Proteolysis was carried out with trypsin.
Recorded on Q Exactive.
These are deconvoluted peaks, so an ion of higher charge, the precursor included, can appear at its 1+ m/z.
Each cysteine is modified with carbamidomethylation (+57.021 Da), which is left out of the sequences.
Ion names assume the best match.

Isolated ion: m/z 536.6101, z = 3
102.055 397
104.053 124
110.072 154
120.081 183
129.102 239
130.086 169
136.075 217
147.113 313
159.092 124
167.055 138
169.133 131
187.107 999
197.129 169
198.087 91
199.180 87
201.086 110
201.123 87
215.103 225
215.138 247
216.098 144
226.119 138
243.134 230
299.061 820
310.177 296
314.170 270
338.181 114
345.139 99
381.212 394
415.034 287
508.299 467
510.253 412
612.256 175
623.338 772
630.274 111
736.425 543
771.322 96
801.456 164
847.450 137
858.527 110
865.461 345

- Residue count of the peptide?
  The peptide is 14 residues long.

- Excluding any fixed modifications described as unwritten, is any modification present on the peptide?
  No, none.

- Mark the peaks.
  102.055 (immonium E), 129.102 (y1-H2O+), 130.086 (y1-NH3+), 136.075 (immonium Y), 147.113 (y1+), 187.107 (a2+), 198.087 (NT-H2O internal), 201.086 (EA internal), 215.103 (b2+), 215.138 (LE-CO internal), 216.098 (NT internal), 243.134 (LE internal), 310.177 (y2+), 314.170 (EAL internal), 345.139 (NTE internal), 381.212 (y3+), 510.253 (y4+), 612.256 (b6-H2O+), 623.338 (y5+), 630.274 (b6+), 736.425 (y6+), 847.450 (y7-H2O+), 865.461 (y7+)

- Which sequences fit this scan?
  * DVNTEALEILEAYK 99%

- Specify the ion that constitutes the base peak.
  It is a2+ at m/z 187.107: the first 2 residues (DV), charge 1+, minus CO.